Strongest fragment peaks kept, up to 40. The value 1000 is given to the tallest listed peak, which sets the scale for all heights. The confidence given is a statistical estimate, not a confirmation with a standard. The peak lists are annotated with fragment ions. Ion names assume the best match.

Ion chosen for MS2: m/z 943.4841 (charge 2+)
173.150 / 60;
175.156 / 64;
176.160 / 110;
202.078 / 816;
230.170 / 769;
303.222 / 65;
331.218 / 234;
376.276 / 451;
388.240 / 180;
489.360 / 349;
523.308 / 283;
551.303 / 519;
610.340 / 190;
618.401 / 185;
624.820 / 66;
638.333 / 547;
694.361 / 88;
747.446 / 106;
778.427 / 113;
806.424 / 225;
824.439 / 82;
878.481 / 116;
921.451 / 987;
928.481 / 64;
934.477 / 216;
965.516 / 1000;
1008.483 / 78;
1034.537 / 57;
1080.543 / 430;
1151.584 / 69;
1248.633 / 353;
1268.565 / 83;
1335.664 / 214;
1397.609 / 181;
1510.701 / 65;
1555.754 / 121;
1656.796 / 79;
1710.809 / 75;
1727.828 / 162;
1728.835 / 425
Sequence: no peptide assigned
Precursor neutral mass: 1884.954 Da

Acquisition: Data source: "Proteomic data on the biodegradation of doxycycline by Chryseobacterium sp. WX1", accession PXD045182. This sample is of Chryseobacterium sp. P567 origin. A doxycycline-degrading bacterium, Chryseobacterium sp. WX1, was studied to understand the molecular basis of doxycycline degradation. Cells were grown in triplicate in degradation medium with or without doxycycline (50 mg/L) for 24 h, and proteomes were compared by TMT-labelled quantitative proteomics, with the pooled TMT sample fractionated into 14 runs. Experimental condition: strain: WX1; material: cells; time: 24 h; medium: doxycycline degradation medium. The proteins had been digested by trypsin. How were the spectra acquired? On Orbitrap Exploris 480, using HCD.